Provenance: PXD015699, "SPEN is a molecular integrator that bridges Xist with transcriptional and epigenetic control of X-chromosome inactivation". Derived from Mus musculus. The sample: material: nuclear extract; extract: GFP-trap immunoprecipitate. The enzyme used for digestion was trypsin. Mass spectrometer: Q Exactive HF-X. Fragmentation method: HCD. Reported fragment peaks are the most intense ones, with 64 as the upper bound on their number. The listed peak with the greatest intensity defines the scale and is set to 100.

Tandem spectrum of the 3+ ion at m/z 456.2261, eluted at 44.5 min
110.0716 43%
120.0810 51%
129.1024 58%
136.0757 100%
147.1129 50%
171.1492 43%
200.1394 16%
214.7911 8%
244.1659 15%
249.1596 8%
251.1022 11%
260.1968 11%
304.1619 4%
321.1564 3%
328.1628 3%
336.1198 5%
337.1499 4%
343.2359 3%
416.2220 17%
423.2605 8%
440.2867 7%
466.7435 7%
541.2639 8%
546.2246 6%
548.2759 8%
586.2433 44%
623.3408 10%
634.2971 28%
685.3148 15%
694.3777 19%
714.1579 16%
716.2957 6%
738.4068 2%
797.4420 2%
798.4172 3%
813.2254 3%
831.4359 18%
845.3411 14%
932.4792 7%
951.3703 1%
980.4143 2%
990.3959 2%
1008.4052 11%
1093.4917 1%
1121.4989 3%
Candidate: VGDYTHAAEYLK
Assignment confidence: near certain, 99%
Modified residues: none; Chemical formula: C62H91N15O20; Monoisotopic mass: 1365.6565 Da; Mass error: -0.0 ppm; Backbone bonds with an ion: 9 of 11; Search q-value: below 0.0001; Source protein: mRNA cap guanine-N(7) methyltransferase (Rnmt, Q9D0L8); Species: Mus musculus; Neutral mass: 1365.656 Da; Order not shown by the fragments: G2-D3, A8-E9
Annotation: imm H 110.0716, a2 129.1024, imm Y 136.0757, y1 147.1129, y2 260.1968, int(GDY) 336.1198, b6^2 337.1499, y7^2 416.2220, y3 423.2605, y8^2 466.7435, y9^2 548.2759, y5 623.3408, y11^2 634.2971, y6 694.3777, y7 831.4359, y8 932.4792